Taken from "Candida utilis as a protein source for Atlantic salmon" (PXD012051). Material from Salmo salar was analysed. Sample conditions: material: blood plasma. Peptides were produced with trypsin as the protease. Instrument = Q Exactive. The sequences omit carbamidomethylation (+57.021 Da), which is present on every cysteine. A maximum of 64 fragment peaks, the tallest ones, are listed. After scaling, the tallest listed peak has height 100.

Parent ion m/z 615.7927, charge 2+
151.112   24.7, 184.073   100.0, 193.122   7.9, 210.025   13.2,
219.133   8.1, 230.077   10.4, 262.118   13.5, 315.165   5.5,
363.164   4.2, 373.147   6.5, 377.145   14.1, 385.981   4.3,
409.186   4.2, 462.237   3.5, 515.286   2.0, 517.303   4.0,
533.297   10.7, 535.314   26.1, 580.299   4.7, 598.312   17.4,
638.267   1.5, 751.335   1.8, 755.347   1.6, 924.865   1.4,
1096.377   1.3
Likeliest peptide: NDFFNIFNTV
Posterior probability: 99%
Theoretical neutral mass: 1229.5717 Da | Error: -0.7 ppm | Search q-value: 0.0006 | Species: Salmo salar | Measured neutral mass: 1229.571 Da
Fragment ions:
- b3, 377.15
- b2, 230.08
- y2, 219.13
- y3-H2O, 315.17
- y4-H2O, 462.24
- b6, 751.34